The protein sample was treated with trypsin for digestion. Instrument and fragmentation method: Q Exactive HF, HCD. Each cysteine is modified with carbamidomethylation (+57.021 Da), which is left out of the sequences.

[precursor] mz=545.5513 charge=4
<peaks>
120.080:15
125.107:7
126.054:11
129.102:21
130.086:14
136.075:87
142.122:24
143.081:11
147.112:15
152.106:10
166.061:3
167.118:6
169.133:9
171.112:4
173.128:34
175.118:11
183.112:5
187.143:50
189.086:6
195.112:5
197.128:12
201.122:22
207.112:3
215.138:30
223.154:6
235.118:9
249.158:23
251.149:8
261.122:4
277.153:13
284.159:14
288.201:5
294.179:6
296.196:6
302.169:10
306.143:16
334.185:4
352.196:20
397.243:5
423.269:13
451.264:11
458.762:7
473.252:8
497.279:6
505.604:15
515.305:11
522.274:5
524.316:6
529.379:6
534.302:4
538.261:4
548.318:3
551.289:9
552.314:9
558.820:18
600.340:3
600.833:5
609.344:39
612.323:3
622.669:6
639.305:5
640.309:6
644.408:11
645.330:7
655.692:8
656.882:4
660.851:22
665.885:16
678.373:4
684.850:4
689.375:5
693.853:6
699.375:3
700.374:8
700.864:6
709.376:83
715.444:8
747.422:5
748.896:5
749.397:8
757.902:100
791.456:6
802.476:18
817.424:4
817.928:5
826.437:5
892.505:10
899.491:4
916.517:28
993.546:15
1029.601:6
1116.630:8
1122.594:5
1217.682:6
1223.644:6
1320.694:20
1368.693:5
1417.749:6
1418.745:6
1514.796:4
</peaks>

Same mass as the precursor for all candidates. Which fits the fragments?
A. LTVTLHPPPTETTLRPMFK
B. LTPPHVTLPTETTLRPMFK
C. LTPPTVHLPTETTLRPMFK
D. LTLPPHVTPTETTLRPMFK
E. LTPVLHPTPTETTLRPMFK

A, namely LTVTLHPPPTETTLRPMFK.

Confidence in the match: near certain, 99%
Interpreted peaks: 147.112 is y1 | 294.179 is y2 | 522.274 is y4 | 678.373 is y5 | 791.456 is y6 | 892.505 is y7 | 993.546 is y8 | 497.279 is y8^2 | 1122.594 is y9 | 1223.644 is y10 | 612.323 is y10^2 | 1320.694 is y11 | 660.851 is y11^2 | 1417.749 is y12 | 709.376 is y12^2 | 473.252 is y12^3 | 1514.796 is y13 | 757.902 is y13^2 | 505.604 is y13^3 | 826.437 is y14^2 | 551.289 is y14^3 | 622.669 is y16^3 | 655.692 is y17^3 | 689.375 is y18^3 | 215.138 is b2 | 129.102 is y1-H2O | 130.086 is y1-NH3 | 277.153 is y2-NH3 | 700.374 is y12-H2O^2 | 700.864 is y12-NH3^2 | 748.896 is y13-H2O^2 | 749.397 is y13-NH3^2 | 817.424 is y14-H2O^2 | 817.928 is y14-NH3^2 | 197.128 is b2-H2O | 296.196 is b3-H2O | 397.243 is b4-H2O | 187.143 is a2 | 167.118 is int(PP-CO) | 173.128 is int(TV-CO) | 183.112 is int(TV-H2O) | 195.112 is int(PP) | 201.122 is int(TV) | 223.154 is int(LH-CO) | 235.118 is int(HP) | 251.149 is int(LH) | 284.159 is int(TVT-H2O) | 302.169 is int(TVT) | 334.185 is int(TLH-H2O) | 352.196 is int(TLH) | 451.264 is int(VTLH) | 120.080 is imm F | 1418.745 is y12 M+1